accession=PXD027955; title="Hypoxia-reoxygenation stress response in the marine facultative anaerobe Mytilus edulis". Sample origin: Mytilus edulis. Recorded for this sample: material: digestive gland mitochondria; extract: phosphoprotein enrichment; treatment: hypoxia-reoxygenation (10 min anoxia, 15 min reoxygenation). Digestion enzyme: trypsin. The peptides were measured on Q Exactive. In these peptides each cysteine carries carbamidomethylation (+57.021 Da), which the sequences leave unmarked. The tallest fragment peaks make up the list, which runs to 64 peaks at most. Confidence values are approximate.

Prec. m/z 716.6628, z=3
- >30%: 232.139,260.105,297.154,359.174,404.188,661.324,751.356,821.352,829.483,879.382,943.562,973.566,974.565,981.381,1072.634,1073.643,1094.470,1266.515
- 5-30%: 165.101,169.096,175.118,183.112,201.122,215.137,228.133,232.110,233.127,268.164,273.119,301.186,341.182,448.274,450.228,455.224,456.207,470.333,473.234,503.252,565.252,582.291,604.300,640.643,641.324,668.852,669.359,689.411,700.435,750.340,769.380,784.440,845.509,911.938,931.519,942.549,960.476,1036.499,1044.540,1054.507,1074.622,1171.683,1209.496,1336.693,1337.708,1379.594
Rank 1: QSGISPAQIGDICCGTVGDGR 99%
Elemental formula: C85H142N28O33S2; Theoretical neutral mass: 2146.9736 Da; Precursor mass error: -3.2 ppm; Share of listed intensity explained: 47%; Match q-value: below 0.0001; Precursor neutral mass: 2146.967 Da
Annotation:
169.096 → int. PA
175.118 → y1
183.112 → int. IS-H2O
201.122 → int. IS
232.139 → y2
273.119 → b3
297.154 → int. PAQ
404.188 → y4
455.224 → b5-H2O
456.207 → b5-NH3
473.234 → b5
503.252 → y5
604.300 → y6
641.324 → b7
661.324 → y7
769.380 → b8
821.352 → y8
981.381 → y9
1036.499 → b11-H2O
1054.507 → b11
1094.470 → y10
1209.496 → y11
1266.515 → y12
1379.594 → y13